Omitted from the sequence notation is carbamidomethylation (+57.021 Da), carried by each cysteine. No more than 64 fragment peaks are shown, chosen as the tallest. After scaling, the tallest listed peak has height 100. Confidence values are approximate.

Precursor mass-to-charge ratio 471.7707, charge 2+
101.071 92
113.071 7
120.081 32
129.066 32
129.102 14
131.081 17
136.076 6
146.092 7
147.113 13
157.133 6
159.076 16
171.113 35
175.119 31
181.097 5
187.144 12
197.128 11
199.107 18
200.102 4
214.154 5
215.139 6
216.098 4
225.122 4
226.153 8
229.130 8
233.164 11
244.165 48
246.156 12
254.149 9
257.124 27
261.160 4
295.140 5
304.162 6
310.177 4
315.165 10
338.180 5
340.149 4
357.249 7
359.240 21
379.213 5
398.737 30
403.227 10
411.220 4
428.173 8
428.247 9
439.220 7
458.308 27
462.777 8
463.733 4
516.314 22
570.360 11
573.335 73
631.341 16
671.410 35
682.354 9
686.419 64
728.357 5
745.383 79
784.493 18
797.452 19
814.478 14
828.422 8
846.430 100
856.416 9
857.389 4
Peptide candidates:
1) GAQLDVLAR [firm]
Mods: none | Formula: C40H71N13O13 | Calculated mass: 941.5294 Da | Mass error: -2.7 ppm | Intensity explained: 39% | Cleavages seen: 7 of 8 | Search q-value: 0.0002 | Stretches of unproven order: G1-A2
Fragment assignments:
ion	m/z
a2	101.071
b2	129.066
y1	175.119
a3	229.130
y2	246.156
b3	257.124
y3	359.240
y7-H2O^2	398.737
y4	458.308
y5	573.335
y6	686.419
y7-NH3	797.452
y7	814.478
Another precursor seems to contribute: GTLTNVLPK (2+), giving y1 147.113, b2 159.076, y2 244.165, y3 357.249, y5 570.360, y6 671.410, y7 784.493

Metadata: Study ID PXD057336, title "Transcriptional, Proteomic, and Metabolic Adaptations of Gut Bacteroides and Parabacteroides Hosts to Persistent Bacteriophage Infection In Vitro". The proteins had been digested by trypsin. The fragmentation method was HCD, and the measurements were made on Orbitrap Exploris 480.